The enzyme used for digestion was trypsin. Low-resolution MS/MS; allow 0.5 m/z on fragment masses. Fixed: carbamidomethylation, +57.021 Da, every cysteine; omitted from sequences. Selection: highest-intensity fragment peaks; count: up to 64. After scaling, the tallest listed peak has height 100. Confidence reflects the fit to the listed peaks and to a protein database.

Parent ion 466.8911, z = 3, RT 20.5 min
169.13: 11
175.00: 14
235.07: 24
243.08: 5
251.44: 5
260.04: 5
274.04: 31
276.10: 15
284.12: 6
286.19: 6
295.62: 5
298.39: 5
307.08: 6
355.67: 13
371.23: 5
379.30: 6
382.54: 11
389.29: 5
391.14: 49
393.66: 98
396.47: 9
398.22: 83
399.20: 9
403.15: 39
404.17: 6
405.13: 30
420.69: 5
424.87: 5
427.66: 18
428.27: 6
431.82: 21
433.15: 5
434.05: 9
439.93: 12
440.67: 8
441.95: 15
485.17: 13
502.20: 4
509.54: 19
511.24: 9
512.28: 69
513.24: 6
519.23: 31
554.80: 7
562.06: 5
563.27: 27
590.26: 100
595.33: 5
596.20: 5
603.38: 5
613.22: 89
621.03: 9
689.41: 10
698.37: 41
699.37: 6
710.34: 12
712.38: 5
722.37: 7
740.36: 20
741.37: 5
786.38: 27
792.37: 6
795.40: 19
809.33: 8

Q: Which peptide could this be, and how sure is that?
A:
- TGDPNQPVAQDTR (confidence 0.99)

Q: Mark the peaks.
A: 175.00 -> y1 | 276.10 -> y2 | 391.14 -> y3 | 519.23 -> y4 | 590.26 -> y5 | 295.62 -> y5^2 | 689.41 -> y6 | 786.38 -> y7 | 393.66 -> y7^2 | 563.27 -> y10^2 | 621.03 -> y11^2 | 274.04 -> b3 | 371.23 -> b4 | 485.17 -> b5 | 613.22 -> b6 | 307.08 -> b6^2 | 710.34 -> b7 | 355.67 -> b7^2 | 809.33 -> b8 | 405.13 -> b8^2 | 440.67 -> b9^2 | 502.20 -> y4-NH3 | 596.20 -> b6-NH3 | 792.37 -> b8-NH3 | 431.82 -> b9-H2O^2

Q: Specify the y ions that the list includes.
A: y1, y2, y3, y4, y5, y6, y7, y10 and y11.

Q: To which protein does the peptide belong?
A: Neuroligin 4-like (Nlgn4l, B0F2B4, Mus musculus), residues 606 to 618 (not unique: other genes encoding it, 1).

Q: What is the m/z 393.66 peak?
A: That peak, m/z 393.66, is y7^2: the last 7 residues (PVAQDTR), charge 2+.